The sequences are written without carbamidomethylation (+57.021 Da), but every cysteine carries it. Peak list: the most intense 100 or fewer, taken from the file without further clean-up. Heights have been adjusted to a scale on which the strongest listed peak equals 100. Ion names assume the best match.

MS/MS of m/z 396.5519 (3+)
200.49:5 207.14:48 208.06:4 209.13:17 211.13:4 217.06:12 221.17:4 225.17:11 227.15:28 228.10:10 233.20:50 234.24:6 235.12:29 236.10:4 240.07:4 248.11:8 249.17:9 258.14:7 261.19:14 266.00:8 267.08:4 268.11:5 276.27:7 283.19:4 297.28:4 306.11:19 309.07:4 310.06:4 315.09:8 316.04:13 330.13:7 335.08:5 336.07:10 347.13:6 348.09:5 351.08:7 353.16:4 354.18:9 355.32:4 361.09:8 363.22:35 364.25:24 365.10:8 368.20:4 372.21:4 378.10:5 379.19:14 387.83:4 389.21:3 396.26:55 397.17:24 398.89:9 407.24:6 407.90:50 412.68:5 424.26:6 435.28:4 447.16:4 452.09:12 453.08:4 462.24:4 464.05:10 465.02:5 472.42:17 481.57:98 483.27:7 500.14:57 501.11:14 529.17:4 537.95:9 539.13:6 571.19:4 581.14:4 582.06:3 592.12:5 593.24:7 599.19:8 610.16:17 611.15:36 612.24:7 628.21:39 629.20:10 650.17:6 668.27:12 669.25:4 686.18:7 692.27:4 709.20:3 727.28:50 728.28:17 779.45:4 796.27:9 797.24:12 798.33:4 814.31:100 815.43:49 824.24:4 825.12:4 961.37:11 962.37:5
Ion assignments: 363.22 (y3); 500.14 (y4); 628.21 (y5); 727.28 (y6); 814.31 (y7); 407.90 (y7++); 961.37 (y8); 481.57 (y8++); 537.95 (y9++); 227.15 (b2); 796.27 (y7-H2O); 209.13 (b2-H2O); 501.11 (y4 M+1); 629.20 (y5 M+1); 728.28 (y6 M+1); 815.43 (y7 M+1); 962.37 (y8 M+1)
Peptide candidates:
1. LLFSVQHSEK, 99%
Calculated mass: 1186.6346 Da | Intensity explained: 43% | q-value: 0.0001 | Protein match: Fructose-1,6-bisphosphatase class 3 (fbp, Q45597) | Organism: Bacillus subtilis | Precursor neutral mass: 1186.634 Da

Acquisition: This one is from Bacillus subtilis subsp. subtilis NCIB 3610 = ATCC 6051 = DSM 10. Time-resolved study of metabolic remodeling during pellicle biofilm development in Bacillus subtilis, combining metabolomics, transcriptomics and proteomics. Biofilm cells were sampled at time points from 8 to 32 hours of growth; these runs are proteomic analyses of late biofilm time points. Conditions of this sample: strain: NCIB 3610; material: pellicle biofilm cells; time: 28 h. Protein digestion was performed with trypsin. Tandem mass spectra were obtained by HCD. Fragment masses are of low resolution, good to about 0.5 m/z.